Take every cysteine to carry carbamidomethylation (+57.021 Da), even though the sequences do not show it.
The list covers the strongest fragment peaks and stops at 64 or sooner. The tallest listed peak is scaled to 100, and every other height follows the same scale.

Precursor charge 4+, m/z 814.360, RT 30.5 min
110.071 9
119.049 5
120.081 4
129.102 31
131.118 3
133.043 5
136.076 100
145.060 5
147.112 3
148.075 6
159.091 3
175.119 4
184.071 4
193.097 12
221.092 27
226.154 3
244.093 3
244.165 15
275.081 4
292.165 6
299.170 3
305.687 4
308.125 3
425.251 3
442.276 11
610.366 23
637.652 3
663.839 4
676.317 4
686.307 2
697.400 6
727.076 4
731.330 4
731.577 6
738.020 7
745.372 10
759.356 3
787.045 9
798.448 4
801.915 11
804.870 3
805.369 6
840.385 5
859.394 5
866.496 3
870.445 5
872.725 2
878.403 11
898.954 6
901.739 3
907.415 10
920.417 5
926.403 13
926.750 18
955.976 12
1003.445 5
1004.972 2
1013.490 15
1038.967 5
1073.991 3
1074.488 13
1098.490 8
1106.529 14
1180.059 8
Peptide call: (carb)-AEAYGSGGCFWDNGHLYREDQTSPAPGLR
Reliability: probable
Alternative assignments: none
Modified residues: carbamylation on the N-terminus | Elemental formula: C140H200N42O47S | Theoretical neutral mass: 3253.4272 Da | Share of listed intensity explained: 66% | Bond coverage: 19 of 28 | Protein match: Phosphoinositide-3-kinase-interacting protein 1 (PIK3IP1, Q96FE7) | Measured neutral mass: 3253.411 Da
Fragment ions: 110.07 -> imm H | 120.08 -> imm F | 133.04 -> imm C(cam) | 136.08 -> imm Y | 145.06 -> int(GS) | 159.09 -> imm W | 175.12 -> y1 | 193.10 -> int(YG-CO) | 221.09 -> int(YG) | 244.09 -> b2 | 275.08 -> int(GGC) | 305.69 -> y6^2+ | 308.13 -> int(YGS) | 425.25 -> y4-NH3 | 442.28 -> y4 | 610.37 -> y6 | 637.65 -> y17^3+ | 663.84 -> y12^2+ | 697.40 -> y7 | 738.02 -> y19^3+ | 745.37 -> y13^2+ | 787.05 -> y20^3+ | 798.45 -> y8 | 801.92 -> y14^2+ | 840.39 -> y21^3+ | 859.39 -> y22^3+ | 870.45 -> y15^2+ | 878.40 -> y23^3+ | 898.95 -> y16^2+ | 907.42 -> y24^3+ | 955.98 -> y17^2+ | 1004.97 -> y18-NH3^2+ | 1013.49 -> y18^2+ | 1106.53 -> y19^2+ | 1180.06 -> y20^2+

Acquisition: Organism of origin: Homo sapiens. Fragmentation technique: HCD.